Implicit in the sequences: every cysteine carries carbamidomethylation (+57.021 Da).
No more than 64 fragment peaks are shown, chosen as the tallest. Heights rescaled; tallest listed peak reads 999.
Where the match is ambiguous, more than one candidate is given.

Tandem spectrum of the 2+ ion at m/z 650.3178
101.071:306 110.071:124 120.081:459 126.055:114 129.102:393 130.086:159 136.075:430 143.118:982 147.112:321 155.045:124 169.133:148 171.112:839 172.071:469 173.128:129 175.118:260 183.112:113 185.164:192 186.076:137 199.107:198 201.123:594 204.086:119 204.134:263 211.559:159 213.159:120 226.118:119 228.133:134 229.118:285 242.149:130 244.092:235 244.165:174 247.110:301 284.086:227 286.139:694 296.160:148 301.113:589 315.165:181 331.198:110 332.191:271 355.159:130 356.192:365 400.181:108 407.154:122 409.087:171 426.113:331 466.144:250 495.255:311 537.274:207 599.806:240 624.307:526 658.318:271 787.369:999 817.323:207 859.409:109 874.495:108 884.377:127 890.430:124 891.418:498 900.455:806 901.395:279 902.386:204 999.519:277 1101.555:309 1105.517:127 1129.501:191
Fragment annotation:
y(1) +R: 175.12
y(5): 537.27
y(6) +S: 624.31
y(7) +Y: 787.37
y(8) +L: 900.46
y(9) +V: 999.52
b(2) +GN: 172.07
b(3) +E: 301.11
b(4) +V: 400.18
b(2)-NH3: 155.05
b(3)-NH3: 284.09
b(5)-H2O: 495.26
b(6)-H2O: 658.32
immonium F: 120.08
immonium Y: 136.08
Best hit: GNEVLYSGFTGR
Match confidence: 99%
Mass error: -3.4 ppm | Cleavages seen: 7 of 11 | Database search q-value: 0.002 | Measured neutral mass: 1298.621 Da

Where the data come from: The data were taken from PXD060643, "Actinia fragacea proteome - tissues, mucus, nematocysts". The sample comes from Actinia fragacea. Experimental condition: material: nematocysts; extract: SDT buffer protein extract, trypsin digest. Protease: trypsin. Recorded on Q Exactive HF.